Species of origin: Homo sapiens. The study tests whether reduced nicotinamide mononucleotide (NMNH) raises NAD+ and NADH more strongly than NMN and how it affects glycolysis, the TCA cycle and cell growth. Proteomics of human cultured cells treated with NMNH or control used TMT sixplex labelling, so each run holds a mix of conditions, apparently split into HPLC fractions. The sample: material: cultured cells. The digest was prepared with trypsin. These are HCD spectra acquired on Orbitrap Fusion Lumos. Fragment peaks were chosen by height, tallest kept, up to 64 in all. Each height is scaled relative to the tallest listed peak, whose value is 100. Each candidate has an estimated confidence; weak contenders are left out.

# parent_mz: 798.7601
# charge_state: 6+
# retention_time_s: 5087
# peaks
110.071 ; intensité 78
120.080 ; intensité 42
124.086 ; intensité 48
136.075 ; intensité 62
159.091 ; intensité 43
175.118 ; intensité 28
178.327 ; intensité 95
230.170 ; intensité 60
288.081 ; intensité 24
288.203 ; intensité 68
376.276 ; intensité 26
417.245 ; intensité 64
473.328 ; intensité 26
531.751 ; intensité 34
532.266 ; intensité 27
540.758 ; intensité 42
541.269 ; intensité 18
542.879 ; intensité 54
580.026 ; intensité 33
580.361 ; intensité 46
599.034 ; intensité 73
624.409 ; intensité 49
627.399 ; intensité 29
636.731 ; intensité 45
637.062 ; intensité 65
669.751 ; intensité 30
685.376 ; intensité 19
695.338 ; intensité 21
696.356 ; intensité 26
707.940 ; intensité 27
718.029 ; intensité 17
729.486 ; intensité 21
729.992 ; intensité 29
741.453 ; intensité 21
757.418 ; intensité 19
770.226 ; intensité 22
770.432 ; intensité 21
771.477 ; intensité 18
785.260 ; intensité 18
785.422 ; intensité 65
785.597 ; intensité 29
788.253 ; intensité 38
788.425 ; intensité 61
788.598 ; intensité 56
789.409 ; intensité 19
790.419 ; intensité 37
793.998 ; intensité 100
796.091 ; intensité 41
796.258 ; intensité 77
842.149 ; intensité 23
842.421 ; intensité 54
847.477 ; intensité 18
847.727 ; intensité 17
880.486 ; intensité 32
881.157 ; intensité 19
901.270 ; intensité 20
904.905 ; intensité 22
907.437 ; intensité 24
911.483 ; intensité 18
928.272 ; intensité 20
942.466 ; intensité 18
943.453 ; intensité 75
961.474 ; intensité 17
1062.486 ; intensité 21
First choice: (tmt)-GILTLK(tmt)YPIEHGIITNWDDM(ox)EK(tmt)IWHHTFYN(deam)ELR 0.85; alternatively something unlisted 0.15
Molecular formula: C214[13C]12H339N50[15N]3O59S | Theoretical neutral mass: 4786.5190 Da | Share of listed intensity explained: 39% | Bonds covered: 13 of 32 | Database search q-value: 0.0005 | Measured neutral mass: 4786.517 Da | Residues whose order the peaks leave open: G1-K6, P8-I9, H11-I14, T15-N16, W17-H25, T27-F28
Peak annotations: 793.998 [b10(2+)]; 110.071 [imm H]; 943.453 [y7]; 288.203 [y2]; 417.245 [y3]; 136.075 [imm Y]; 230.170 [cleaved tag]; 542.879 [b6(2+)]; 624.409 [b7(2+)]; 159.091 [imm W]; 540.758 [y8(2+)]; 120.080 [imm F]; 531.751 [y8-H2O(2+)]; 669.751 [b14(3+)]; 729.992 [b9(2+) isotope]; 175.118 [y1]; 532.266 [y4]; 741.453 [b16(3+)]; 729.486 [b9(2+)]; 695.338 [y5]